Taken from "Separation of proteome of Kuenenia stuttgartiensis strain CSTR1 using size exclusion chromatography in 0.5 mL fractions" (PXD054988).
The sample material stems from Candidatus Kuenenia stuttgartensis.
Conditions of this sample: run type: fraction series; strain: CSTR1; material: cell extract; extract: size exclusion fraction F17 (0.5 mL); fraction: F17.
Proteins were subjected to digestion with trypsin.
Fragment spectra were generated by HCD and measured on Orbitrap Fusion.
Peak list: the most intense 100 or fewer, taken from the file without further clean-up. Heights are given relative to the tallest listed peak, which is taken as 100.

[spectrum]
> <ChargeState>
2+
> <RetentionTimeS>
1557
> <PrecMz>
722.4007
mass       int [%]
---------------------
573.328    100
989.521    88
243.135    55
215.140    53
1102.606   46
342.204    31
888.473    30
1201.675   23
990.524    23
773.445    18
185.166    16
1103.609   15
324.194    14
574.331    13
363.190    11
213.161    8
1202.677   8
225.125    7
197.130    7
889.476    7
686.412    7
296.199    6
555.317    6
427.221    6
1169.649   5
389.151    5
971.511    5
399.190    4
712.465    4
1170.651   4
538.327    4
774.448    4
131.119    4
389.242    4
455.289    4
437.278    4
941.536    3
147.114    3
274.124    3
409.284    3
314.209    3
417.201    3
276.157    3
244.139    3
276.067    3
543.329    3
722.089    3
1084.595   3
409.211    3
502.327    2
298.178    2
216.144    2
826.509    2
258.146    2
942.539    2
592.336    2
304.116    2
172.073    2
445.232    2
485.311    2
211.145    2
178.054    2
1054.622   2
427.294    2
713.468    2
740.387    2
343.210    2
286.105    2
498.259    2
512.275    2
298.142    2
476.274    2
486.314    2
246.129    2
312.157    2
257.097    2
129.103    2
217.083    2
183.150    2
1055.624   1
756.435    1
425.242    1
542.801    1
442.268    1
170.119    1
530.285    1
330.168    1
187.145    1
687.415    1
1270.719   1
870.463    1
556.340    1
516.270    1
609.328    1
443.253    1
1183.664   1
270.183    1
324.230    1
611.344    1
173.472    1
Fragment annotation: y1-H2O (129.103), y1 (147.114), int(IP-CO) (183.150), int(IV-CO) (185.166), int(IP) (211.145), int(IV) (213.161), a2 (215.140), a2 13C (216.144), int(TD) (217.083), b2-H2O (225.125), b2 (243.135), b2 13C (244.139), y2-H2O (258.146), y2 (276.157), int(TDS-H2O) (286.105), int(SIP) (298.178), int(TDS) (304.116), int(ITD-H2O) (312.157), a3 (314.209), b3-H2O (324.194), int(IPL) (324.230), int(ITD) (330.168), b3 (342.204), b3 13C (343.210), y3 (363.190), int(ITDS) (417.201), int(PLSE) (427.221), a4 (427.294), b4-H2O (437.278), b4 (455.289), y4 (476.274), b5-H2O (538.327), y10-H2O 2+ (542.801), y5-H2O (555.317), b5 (556.340), y5 (573.328), y5 13C (574.331), y11-H2O 2+ (592.336), y6 (686.412), y6 13C (687.415), b7-H2O (740.387), y7 (773.445), y7 13C (774.448), y8-H2O (870.463), y8 (888.473), y8 13C (889.476), y9-H2O (971.511), y9 (989.521), y9 13C (990.524), y10-H2O (1084.595), y10 (1102.606), y10 13C (1103.609), y11-H2O (1183.664), y11 (1201.675), y11 13C (1202.677)
Interpretation: EIVITDSIPLSEK
ID confidence: 99%
Mods: none
Molecular formula: C64H110N14O23
Intensity explained: 86%
Bond coverage: 11 of 12
Measured neutral mass: 1442.787 Da
Residues whose order the peaks leave open: E1-I2